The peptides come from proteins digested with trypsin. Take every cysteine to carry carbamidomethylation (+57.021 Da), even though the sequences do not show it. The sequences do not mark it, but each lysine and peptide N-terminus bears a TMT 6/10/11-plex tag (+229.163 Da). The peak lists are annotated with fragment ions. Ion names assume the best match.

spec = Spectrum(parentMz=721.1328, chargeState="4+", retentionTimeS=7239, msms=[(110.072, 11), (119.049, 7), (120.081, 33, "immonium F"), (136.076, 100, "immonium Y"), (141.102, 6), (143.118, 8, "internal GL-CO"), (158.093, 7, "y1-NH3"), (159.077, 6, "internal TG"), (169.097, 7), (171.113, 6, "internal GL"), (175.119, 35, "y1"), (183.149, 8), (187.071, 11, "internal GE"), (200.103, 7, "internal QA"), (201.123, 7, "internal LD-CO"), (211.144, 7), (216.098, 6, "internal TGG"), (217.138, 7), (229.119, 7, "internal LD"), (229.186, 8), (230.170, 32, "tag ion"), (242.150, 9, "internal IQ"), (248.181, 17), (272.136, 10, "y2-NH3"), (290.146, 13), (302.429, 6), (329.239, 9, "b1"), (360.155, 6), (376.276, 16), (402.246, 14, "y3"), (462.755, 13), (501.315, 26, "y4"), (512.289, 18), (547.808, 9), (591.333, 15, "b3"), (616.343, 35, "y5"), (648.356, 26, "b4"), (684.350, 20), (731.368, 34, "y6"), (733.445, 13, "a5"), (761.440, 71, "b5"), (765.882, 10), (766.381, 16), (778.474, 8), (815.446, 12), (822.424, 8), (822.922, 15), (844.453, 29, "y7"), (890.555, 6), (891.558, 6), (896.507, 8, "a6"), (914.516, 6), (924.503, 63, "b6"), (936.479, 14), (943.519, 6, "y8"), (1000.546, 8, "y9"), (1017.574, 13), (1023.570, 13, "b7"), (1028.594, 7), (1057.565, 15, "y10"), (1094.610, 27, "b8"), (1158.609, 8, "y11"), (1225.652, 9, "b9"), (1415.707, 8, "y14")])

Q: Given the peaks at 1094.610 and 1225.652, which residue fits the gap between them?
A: Taking the difference yields 131.042, in agreement with methionine (M), residue mass 131.040.

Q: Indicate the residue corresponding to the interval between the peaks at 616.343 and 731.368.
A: The observed gap, 115.025, agrees with the residue mass of aspartate (D), 115.027.

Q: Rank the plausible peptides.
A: VFDGLYVAMIQAGETGGVLDDVLNR
Estimated confidence: almost certain

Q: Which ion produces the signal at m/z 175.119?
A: Ion y1 is the peak at m/z 175.119: the last residue (R), charge 1+.

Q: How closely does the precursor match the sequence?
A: Error in ppm: +4.4 (calculated m/z 721.1296).